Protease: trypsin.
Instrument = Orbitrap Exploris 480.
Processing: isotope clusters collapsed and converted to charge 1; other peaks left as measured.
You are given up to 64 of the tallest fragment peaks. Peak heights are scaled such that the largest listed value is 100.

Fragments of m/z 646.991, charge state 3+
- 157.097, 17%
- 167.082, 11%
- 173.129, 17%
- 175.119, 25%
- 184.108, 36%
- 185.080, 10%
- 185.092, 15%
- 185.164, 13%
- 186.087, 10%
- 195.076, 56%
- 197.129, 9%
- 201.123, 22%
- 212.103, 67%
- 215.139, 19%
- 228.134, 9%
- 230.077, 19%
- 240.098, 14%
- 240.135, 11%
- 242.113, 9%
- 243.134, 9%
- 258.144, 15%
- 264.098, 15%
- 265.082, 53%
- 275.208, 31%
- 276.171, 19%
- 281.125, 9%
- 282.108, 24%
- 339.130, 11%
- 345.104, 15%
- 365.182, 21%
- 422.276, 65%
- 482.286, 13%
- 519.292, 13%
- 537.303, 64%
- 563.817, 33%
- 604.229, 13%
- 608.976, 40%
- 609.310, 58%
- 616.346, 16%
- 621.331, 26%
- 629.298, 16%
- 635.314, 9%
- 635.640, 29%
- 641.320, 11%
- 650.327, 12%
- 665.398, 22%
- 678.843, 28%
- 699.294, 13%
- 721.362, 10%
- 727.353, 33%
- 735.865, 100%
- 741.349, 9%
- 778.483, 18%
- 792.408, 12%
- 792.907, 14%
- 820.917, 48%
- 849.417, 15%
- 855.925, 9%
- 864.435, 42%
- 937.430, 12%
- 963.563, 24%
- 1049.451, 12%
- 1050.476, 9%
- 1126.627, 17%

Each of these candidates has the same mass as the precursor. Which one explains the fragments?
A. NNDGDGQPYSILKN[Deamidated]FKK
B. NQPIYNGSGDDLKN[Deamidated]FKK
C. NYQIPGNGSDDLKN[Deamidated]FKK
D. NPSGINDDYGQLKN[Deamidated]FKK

D.

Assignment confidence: fairly high
Matched peaks: y(2) = 275.208; y(3) = 422.276; y(4) = 537.303; y(5) = 665.398; y(6) = 778.483; y(8) = 963.563; y(8)^2 = 482.286; y(9) = 1126.627; y(9)^2 = 563.817; y(10)^2 = 621.331; y(11)^2 = 678.843; y(12)^2 = 735.865; y(13)^2 = 792.408; y(14)^2 = 820.917; y(15)^2 = 864.435; y(16)^3 = 608.976; b(2) = 212.103; y(4)-18 = 519.292; y(12)-17^2 = 727.353; y(15)-17^2 = 855.925; b(2)-17 = 195.076; b(3)-18 = 281.125; b(3)-17 = 282.108; b(4)-17 = 339.130; a(2) = 184.108; parent-17^3 = 641.320; int(PS-28) = 157.097; int(PS-18) = 167.082; int(PS) = 185.092; int(GQ) = 186.087; int(IN) = 228.134; int(ND) = 230.077; int(SGI-18) = 240.135; int(PSG) = 242.113; int(SGI) = 258.144; int(FK) = 276.171; int(NDD) = 345.104; y(16)^3 iso1 = 609.310; y(13)^2 iso1 = 792.907